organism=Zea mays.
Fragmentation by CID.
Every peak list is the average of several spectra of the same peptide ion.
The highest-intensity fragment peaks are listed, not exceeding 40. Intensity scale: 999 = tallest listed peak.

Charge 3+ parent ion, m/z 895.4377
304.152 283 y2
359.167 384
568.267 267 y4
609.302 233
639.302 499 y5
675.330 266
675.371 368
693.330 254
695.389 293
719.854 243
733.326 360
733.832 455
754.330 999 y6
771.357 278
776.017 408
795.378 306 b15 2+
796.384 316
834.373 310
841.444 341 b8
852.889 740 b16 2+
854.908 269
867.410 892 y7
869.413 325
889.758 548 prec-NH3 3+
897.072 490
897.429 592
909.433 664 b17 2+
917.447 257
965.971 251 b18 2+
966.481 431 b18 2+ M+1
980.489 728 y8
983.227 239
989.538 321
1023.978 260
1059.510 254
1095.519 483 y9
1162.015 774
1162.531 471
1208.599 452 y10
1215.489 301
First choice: RPNGAVVFSSETC[Carbamidomethyl]ALDLIDATYER, 90%
PTMs: carbamidomethylation on C13; Formula: C115H182N32O40S; Share of listed intensity explained: 47%; Cleavages seen: 9 of 23; Order taken from the database: R1-F8, S9-A14, T21-Y22, E23-R24